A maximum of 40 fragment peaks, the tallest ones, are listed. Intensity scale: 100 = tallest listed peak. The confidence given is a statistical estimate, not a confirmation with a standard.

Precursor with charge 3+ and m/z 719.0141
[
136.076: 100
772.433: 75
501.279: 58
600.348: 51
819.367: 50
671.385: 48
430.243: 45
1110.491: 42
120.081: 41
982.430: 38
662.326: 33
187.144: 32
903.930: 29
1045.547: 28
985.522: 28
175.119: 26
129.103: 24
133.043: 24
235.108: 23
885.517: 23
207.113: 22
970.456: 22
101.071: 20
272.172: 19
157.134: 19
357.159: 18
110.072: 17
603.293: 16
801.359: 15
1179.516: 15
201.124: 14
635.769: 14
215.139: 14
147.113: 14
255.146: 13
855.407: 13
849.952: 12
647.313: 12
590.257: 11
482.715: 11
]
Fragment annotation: 175.119 y1; 272.172 y2; 430.243 y4; 501.279 y5; 600.348 y6; 671.385 y7; 772.433 y8; 885.517 y9; 1045.547 y10; 603.293 b5; 819.367 b7; 982.430 b8; 1110.491 b9; 635.769 b10(2+); 255.146 y2-17; 207.113 y4-17(2+); 801.359 b7-18; 482.715 b8-18(2+); 187.144 int(LT-28); 215.139 int(LT); 101.071 Imm-Q; 133.043 Imm-C(cam); 136.076 Imm-Y
Likeliest peptide: RSMIDDTYQC(cam)LTAVAGTPR - 99%
Modified residues: carbamidomethylation on C10
Monoisotopic mass: 2154.0198 Da
Precursor mass error: +0.3 ppm
Matched intensity: 69%
Source protein: Neurochondrin (NCDN, Q9UBB6)
Organism: Homo sapiens
Precursor neutral mass: 2154.020 Da

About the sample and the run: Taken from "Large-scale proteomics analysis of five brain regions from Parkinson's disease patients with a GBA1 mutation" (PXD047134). The analysed material came from Homo sapiens. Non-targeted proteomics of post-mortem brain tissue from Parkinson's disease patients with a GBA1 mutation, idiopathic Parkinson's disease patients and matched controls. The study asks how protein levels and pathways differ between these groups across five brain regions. Tissue lysed in 5% SDS, S-Trap digestion with trypsin, nanoUPLC C18 (T3 HSS) 150 min gradient, Q Exactive HFX, data-dependent acquisition Top20. Sample conditions: material: brain tissue; clinical group: idiopathic Parkinson's disease. Proteolysis: trypsin. The method of fragmentation was HCD.